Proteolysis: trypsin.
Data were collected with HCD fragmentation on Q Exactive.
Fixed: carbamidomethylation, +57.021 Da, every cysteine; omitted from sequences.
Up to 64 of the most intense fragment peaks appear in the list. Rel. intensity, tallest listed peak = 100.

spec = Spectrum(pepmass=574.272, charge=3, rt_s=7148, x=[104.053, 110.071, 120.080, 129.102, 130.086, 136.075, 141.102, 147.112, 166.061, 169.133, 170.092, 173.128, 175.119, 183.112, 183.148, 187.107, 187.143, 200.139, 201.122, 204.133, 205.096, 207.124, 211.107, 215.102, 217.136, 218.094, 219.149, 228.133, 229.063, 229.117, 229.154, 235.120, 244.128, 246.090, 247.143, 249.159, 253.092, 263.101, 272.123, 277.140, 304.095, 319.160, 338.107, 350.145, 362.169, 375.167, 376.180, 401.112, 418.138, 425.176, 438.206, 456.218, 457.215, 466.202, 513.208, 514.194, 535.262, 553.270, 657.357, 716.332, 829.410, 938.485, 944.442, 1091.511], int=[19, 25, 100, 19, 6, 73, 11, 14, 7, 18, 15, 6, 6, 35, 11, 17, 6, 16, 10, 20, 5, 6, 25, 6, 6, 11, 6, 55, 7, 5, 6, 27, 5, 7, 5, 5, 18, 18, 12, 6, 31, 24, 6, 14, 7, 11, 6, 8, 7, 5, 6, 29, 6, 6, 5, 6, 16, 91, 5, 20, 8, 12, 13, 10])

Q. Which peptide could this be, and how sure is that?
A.
1. LNMGDVFDIYPHDGK: 99%

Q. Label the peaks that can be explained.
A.
120.080 Imm-F
553.270 y5
136.075 Imm-Y
228.133 b2
304.095 int. MGD
456.218 y4
211.107 b2-NH3
110.071 Imm-H
319.160 y3
716.332 y6
204.133 y2
129.102 y1-H2O
104.053 Imm-M
263.101 int. FD
253.092 int. HD
187.107 y2-NH3
200.139 a2
535.262 y5-H2O
350.145 int. PHD
147.112 y1
944.442 y8
272.123 int. GDV
218.094 int. NM-CO
1091.511 y9
201.122 int. DI-CO
829.410 y7
246.090 int. NM
418.138 int. NMGD
362.169 int. DVF
219.149 int. VF-CO
130.086 y1-NH3
438.206 y4-H2O
215.102 int. DV
514.194 b5-NH3
277.140 y5 2+
513.208 b5-H2O
229.117 int. DI
247.143 int. VF